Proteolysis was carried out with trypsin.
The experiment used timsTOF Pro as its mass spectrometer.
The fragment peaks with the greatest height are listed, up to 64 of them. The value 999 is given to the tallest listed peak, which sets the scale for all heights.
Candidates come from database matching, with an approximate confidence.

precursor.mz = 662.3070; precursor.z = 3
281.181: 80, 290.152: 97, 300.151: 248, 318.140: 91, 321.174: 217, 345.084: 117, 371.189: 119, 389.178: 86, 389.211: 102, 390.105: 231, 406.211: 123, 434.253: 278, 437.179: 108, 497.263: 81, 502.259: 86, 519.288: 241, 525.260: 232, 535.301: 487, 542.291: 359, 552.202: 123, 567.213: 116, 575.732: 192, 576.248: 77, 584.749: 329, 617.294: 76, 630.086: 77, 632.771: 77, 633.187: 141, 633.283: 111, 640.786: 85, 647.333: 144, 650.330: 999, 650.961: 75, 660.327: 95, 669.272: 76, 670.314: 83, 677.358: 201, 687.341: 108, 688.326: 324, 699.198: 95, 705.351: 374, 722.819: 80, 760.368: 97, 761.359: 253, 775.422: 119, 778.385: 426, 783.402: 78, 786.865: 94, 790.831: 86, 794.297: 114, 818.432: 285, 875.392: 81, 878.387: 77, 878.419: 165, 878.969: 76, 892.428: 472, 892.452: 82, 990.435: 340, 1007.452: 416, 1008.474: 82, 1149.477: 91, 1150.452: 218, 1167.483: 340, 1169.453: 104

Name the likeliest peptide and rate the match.
ADLAK[Carbamyl]YIC[Carbamidomethyl]DNQDTISSK
Estimated confidence: probable, 90%
Could also be: none

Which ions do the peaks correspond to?
650.33 -> y6, 535.30 -> y5, 892.43 -> y8, 778.39 -> y7, 1007.45 -> y9, 705.35 -> b6, 542.29 -> b5, 990.44 -> y9-NH3, 1167.48 -> y10, 688.33 -> b6-NH3, 818.43 -> b7, 434.25 -> y4, 761.36 -> y7-NH3, 300.15 -> b3, 519.29 -> int LAK[Carbamyl]Y, 525.26 -> b5-NH3, 390.11 -> int C[Carbamidomethyl]DN, 1150.45 -> y10-NH3, 321.17 -> y3, 677.36 -> a6, 575.73 -> y10-NH3++, 371.19 -> b4, 437.18 -> int YIC[Carbamidomethyl], 687.34 -> b6-H2O, 760.37 -> y7-H2O, 1149.48 -> y10-H2O, 640.79 -> y11++

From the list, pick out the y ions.
y3, y4, y5, y6, y7, y8, y9, y10 and y11.

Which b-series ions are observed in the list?
b3, b4, b5, b6 and b7.

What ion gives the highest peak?
m/z 650.330: y6, the last 6 residues (DTISSK), charge 1+.